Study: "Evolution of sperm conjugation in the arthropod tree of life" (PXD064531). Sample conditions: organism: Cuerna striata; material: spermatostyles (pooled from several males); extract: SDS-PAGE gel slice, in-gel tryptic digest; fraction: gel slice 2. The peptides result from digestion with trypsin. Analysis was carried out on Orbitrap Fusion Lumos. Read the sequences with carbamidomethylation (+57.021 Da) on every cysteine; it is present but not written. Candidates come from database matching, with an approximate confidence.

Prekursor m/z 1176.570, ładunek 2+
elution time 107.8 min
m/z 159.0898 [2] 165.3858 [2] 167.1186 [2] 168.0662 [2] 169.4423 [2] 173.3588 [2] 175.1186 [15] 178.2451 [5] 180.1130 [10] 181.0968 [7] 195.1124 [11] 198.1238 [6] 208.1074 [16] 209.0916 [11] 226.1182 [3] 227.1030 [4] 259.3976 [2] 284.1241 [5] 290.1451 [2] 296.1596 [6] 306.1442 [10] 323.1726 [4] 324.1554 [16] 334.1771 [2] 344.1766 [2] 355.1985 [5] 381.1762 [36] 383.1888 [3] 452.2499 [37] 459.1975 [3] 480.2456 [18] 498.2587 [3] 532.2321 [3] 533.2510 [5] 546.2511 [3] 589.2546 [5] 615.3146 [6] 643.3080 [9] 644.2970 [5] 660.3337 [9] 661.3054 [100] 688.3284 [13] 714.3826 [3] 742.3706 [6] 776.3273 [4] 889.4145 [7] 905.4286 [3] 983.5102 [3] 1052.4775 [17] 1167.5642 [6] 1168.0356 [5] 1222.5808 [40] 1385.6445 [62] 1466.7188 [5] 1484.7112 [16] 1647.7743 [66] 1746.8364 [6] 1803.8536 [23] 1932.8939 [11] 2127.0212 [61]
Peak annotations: 175.12 y1, 290.15 y2, 533.25 y4, 661.31 y6, 776.33 y7, 889.41 y8, 1052.48 y9, 1222.58 y11, 1385.64 y12, 1484.71 y13, 1647.77 y14, 1746.84 y15, 1803.85 y16, 1932.89 y17, 2127.02 y19, 226.12 b2, 323.17 b3, 459.20 y3-NH3, 208.11 b2-H2O, 209.09 b2-NH3, 306.14 b3-NH3, 589.25 b6-NH3, 688.33 b7-NH3, 198.12 a2, 1167.56 precursor-H2O^2+, 167.12 internal PP-CO, 195.11 internal PP, 227.10 internal PE, 284.12 internal PEG, 324.16 internal PPE, 334.18 internal YGL, 381.18 internal PPEG, 383.19 internal PEGV, 480.25 internal PPEGV, 546.25 internal PEGVY, 643.31 internal PPEGVY, 159.09 W immonium
Assignment: QPPPEGVYVYGLYLDGAGWDR (secure)
Modified residues: none
Formula: C110H154N26O32
Matched intensity: 82%
Cleavages seen: 16 of 20
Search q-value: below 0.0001
Neutral mass: 2351.125 Da
Residues whose order the peaks leave open: Q1-P2, G11-L12, G16-A17, G18-W19